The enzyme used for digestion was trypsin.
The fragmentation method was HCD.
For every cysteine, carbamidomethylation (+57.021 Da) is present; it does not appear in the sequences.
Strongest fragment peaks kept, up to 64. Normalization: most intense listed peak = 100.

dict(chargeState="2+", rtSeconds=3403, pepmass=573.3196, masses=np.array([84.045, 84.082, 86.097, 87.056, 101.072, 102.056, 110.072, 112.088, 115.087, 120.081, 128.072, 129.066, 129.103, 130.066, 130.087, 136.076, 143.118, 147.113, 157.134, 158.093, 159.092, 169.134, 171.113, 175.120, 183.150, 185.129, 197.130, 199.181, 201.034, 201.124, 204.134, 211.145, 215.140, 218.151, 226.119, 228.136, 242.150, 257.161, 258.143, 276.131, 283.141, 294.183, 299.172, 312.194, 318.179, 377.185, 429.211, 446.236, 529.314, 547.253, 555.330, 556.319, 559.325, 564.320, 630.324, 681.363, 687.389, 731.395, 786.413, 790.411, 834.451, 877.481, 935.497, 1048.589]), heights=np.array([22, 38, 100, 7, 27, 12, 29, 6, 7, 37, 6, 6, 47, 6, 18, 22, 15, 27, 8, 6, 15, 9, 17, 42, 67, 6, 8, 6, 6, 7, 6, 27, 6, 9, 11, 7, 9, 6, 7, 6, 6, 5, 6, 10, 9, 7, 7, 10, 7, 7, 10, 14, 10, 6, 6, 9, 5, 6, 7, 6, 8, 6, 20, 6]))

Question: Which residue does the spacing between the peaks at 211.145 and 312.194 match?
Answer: Difference 101.049, in line with threonine (T) (residue mass 101.048).

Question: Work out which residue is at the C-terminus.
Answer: Lysine, K.

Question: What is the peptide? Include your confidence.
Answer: PLTFQIQGNK 99%

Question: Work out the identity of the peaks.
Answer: 84.045 imm. Q-NH3, 84.082 imm. K-NH3, 86.097 imm. L/I, 87.056 imm. N, 101.072 imm. Q, 120.081 imm. F, 129.103 y1-H2O, 130.087 y1-NH3, 147.113 y1, 183.150 a2, 197.130 int(LT-H2O), 211.145 b2, 215.140 int(LT), 242.150 int(QI), 294.183 b3-H2O, 299.172 int(IQG), 312.194 b3, 318.179 y3, 377.185 int(TFQ), 429.211 y4-NH3, 446.236 y4, 559.325 y5, 564.320 precursor-H2O 2+, 687.389 y6, 834.451 y7, 935.497 y8, 1048.589 y9

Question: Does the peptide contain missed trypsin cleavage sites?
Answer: No site was missed.

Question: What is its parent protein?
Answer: Helicase SRCAP (SRCAP, Q6ZRS2), residues 1206 to 1215.

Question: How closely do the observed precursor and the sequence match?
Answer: The m/z calculates to 573.3193, so the error is +0.5 ppm.